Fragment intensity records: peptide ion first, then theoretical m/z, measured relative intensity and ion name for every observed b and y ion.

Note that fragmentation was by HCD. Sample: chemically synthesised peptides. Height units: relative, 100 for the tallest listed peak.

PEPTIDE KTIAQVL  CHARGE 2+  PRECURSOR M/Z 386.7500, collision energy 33
1. [132.10,100] "y1"
2. [231.17,27] "y2"
3. [343.23,24] "b3"
4. [414.27,44] "b4"
5. [542.33,50] "b5"
6. [641.40,12] "b6"

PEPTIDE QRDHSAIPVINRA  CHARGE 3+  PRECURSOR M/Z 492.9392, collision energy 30
1. [269.13,6] "b4(2+)"
2. [312.65,27] "b5(2+)"
3. [335.21,44] "y6(2+)"
4. [348.16,54] "b6(2+)"
5. [360.20,3] "y3"
6. [391.75,1] "y7(2+)"
7. [404.71,13] "b7(2+)"
8. [453.23,1] "b8(2+)"
9. [473.28,23] "y4"
10. [537.25,4] "b4"
11. [572.35,13] "y5"
12. [624.28,1] "b5"
13. [669.40,100] "y6"
14. [695.32,24] "b6"
15. [782.49,3] "y7"
16. [808.41,18] "b7"

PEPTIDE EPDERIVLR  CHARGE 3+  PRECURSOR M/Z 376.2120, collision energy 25
1. [175.12,14] "y1"
2. [194.14,2] "y3(2+)"
3. [288.20,39] "y2"
4. [328.73,31] "y5(2+)"
5. [387.27,40] "y3"
6. [393.25,62] "y6(2+)"
7. [450.77,100] "y7(2+)"
8. [499.29,10] "y8(2+)"
9. [500.36,10] "y4"

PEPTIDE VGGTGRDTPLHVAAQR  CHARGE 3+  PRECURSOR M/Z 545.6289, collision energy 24
1. [341.19,7] "y6(2+)"
2. [374.21,1] "y3"
3. [445.25,9] "y4"
4. [446.26,3] "y8(2+)"
5. [496.79,11] "y9(2+)"
6. [544.32,11] "y5"
7. [546.28,100] "b11(2+)"
8. [595.82,9] "b12(2+)"
9. [631.34,2] "b13(2+)"
10. [643.32,6] "b7"
11. [681.38,3] "y6"
12. [739.89,2] "y14(2+)"
13. [744.36,1] "b8"
14. [768.41,5] "y15(2+)"
15. [954.50,6] "b10"

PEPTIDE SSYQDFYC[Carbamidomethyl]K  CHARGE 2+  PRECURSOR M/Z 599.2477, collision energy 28
1. [147.11,18] "y1"
2. [175.07,30] "b2"
3. [307.14,56] "y2"
4. [338.13,6] "b3"
5. [430.68,8] "y6(2+)"
6. [466.19,4] "b4"
7. [470.21,40] "y3"
8. [512.22,38] "y7(2+)"
9. [555.73,2] "y8(2+)"
10. [581.22,6] "b5"
11. [617.28,39] "y4"
12. [728.29,2] "b6"
13. [732.30,100] "y5"
14. [860.36,69] "y6"
15. [1023.42,45] "y7"
16. [1110.46,6] "y8"

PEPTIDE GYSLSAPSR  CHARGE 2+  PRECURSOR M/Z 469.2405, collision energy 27
1. [175.12,2] "y1"
2. [221.09,25] "b2"
3. [308.12,22] "b3"
4. [315.68,1] "y6(2+)"
5. [359.20,23] "y3"
6. [430.24,25] "y4"
7. [508.24,1] "b5"
8. [517.27,100] "y5"
9. [630.36,23] "y6"
10. [717.39,55] "y7"

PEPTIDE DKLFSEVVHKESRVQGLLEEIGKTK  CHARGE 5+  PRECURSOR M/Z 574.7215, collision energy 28
1. [147.11,17] "y1"
2. [244.13,46] "b2"
3. [248.16,8] "y2"
4. [273.68,33] "y5(2+)"
5. [338.21,8] "y6(2+)"
6. [357.21,25] "b3"
7. [402.73,8] "y7(2+)"
8. [433.28,100] "y4"
9. [459.27,4] "y8(2+)"
10. [504.28,8] "b4"
11. [519.97,8] "y14(3+)"
12. [546.36,42] "y5"
13. [562.98,4] "y15(3+)"
14. [592.33,21] "b10(2+)"
15. [605.68,17] "y16(3+)"
16. [614.00,12] "b16(3+)"
17. [651.37,29] "y17(3+)"
18. [651.69,71] "b17(3+)"
19. [656.85,8] "b11(2+)"
20. [675.40,25] "y6"
21. [684.39,12] "y18(3+)"
22. [689.38,58] "b18(3+)"
23. [717.41,8] "y19(3+)"
24. [732.40,54] "b19(3+)"
25. [760.43,4] "y20(3+)"
26. [775.41,46] "b20(3+)"
27. [789.44,46] "y21(3+)"
28. [804.45,12] "y7"
29. [838.46,17] "y22(3+)"
30. [918.49,4] "b8"
31. [920.49,8] "b16(2+)"
32. [976.55,4] "y17(2+)"
33. [977.03,12] "b17(2+)"
34. [1098.09,4] "b19(2+)"

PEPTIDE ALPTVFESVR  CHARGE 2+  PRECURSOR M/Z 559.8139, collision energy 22
1. [185.13,4] "b2"
2. [467.75,100] "y8(2+)"
3. [637.33,3] "y5"
4. [736.40,2] "y6"
5. [934.50,6] "y8"

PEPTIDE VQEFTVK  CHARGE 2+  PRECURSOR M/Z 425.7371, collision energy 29
1. [147.11,25] "y1"
2. [228.13,32] "b2"
3. [246.18,26] "y2"
4. [347.23,28] "y3"
5. [357.18,6] "b3"
6. [376.20,4] "y6(2+)"
7. [494.30,28] "y4"
8. [623.34,100] "y5"
9. [751.40,67] "y6"

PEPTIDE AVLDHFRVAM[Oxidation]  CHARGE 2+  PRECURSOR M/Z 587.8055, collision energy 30
1. [166.05,24] "y1"
2. [171.11,84] "b2"
3. [237.09,16] "y2"
4. [284.20,12] "b3"
5. [388.70,64] "y6(2+)"
6. [399.22,12] "b4"
7. [420.23,30] "b7(2+)"
8. [446.21,41] "y7(2+)"
9. [469.76,18] "b8(2+)"
10. [492.26,23] "y4"
11. [502.75,100] "y8(2+)"
12. [505.28,24] "b9(2+)"
13. [536.28,18] "b5"
14. [552.29,53] "y9(2+)"
15. [639.33,57] "y5"
16. [776.39,47] "y6"
17. [839.45,21] "b7"
18. [891.41,50] "y7"
19. [938.52,7] "b8"
20. [1004.50,36] "y8"
21. [1009.56,11] "b9"

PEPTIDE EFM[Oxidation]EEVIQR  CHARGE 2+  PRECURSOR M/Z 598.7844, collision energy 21
1. [175.12,31] "y1"
2. [277.12,9] "b2"
3. [303.18,63] "y2"
4. [416.26,100] "y3"
5. [424.15,11] "b3"
6. [460.73,57] "y7(2+)"
7. [515.33,61] "y4"
8. [534.26,10] "y8(2+)"
9. [553.20,4] "b4"
10. [644.37,46] "y5"
11. [682.24,5] "b5"
12. [773.42,67] "y6"
13. [781.31,9] "b6"
14. [894.39,5] "b7"
15. [920.45,27] "y7"